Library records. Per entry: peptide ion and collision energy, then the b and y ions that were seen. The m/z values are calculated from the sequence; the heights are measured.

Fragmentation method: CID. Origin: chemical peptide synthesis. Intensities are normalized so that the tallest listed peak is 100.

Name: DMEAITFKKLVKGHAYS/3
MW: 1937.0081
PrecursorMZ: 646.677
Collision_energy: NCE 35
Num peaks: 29
247.075 9 b2
269.113 5 y2
376.117 9 b3
437.743 4 y8(2+)
447.154 9 b4
477.209 2 y4
501.790 2 y9(2+)
532.776 6 b9(2+)
534.231 5 y5
560.238 5 b5
565.838 6 y10(2+)
589.318 3 b10(2+)
638.852 2 b11(2+)
661.286 2 b6
662.326 7 y6
689.896 36 y12(2+)
702.900 3 b12(2+)
731.410 3 b13(2+)
746.438 33 y13(2+)
761.394 9 y7
781.956 67 y14(2+)
799.940 17 b14(2+)
808.355 1 b7
835.458 40 b15(2+)
846.478 100 y15(2+)
874.478 6 y8
916.990 11 b16(2+)
1002.573 3 y9
1064.544 4 b9

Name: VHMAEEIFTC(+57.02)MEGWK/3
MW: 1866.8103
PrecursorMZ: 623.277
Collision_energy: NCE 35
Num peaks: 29
220.110 2 b4(2+)
237.135 7 b2
333.192 5 y2
349.152 1 b6(2+)
368.175 4 b3
390.214 15 y3
405.694 11 b7(2+)
439.212 2 b4
456.191 24 y7(2+)
479.229 24 b8(2+)
519.256 12 y4
529.725 66 y8(2+)
568.255 6 b5
586.267 9 y9(2+)
609.768 15 b10(2+)
650.297 15 y5
650.789 5 y10(2+)
675.288 8 b11(2+)
697.297 19 b6
739.809 25 b12(2+)
750.828 2 y12(2+)
768.320 11 b13(2+)
810.327 53 y6
816.349 6 y13(2+)
861.360 100 b14(2+)
884.878 2 y14(2+)
911.375 26 y7
957.450 12 b8
1058.498 12 b9

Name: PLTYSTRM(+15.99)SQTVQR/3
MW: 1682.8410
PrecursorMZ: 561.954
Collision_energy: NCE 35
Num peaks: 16
211.144 7 b2
312.192 3 b3
402.246 1 y3
475.255 2 b4
483.739 1 b8(2+)
503.294 5 y4
511.264 2 y8(2+)
527.255 4 b9(2+)
591.285 1 b10(2+)
605.304 11 y10(2+)
631.352 1 y5
686.836 19 y11(2+)
691.343 2 b12(2+)
718.384 1 y6
737.359 100 y12(2+)
793.901 19 y13(2+)